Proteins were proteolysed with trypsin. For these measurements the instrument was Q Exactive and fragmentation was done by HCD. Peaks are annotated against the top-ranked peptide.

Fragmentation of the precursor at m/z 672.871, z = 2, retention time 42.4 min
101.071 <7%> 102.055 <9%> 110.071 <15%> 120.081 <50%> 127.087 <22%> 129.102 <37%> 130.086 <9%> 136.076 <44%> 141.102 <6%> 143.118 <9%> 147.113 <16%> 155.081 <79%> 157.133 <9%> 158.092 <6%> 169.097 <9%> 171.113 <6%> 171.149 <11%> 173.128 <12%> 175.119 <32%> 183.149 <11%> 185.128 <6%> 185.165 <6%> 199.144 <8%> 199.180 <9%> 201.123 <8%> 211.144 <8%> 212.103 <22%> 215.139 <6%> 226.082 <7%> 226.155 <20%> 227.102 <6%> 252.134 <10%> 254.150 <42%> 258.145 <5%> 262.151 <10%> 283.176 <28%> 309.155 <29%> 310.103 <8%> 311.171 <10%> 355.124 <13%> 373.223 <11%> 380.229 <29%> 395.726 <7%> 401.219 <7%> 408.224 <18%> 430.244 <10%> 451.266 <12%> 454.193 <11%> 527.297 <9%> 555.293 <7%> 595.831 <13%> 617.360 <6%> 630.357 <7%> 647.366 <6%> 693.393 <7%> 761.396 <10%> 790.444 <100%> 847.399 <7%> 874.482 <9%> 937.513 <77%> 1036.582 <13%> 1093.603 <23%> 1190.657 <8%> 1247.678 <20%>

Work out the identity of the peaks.
175.119 is y1+, 451.266 is y3+, 693.393 is y5+, 790.444 is y6+, 395.726 is y6++, 937.513 is y7+, 1036.582 is y8+, 1093.603 is y9+, 1190.657 is y10+, 595.831 is y10++, 1247.678 is y11+, 155.081 is b2+, 252.134 is b3+, 309.155 is b4+, 408.224 is b5+, 555.293 is b6+, 158.092 is y1-NH3+, 127.087 is a2+, 380.229 is a5+, 527.297 is a6+, 183.149 is internal PL-CO, 211.144 is internal PL, 212.103 is internal GPG, 254.150 is internal PGV, 311.171 is internal GPGV, 401.219 is internal PGVF, 102.055 is immonium E, 120.081 is immonium F, 136.076 is immonium Y

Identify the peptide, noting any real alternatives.
PGPGVFPLEYLR
Confidence: confident, 99%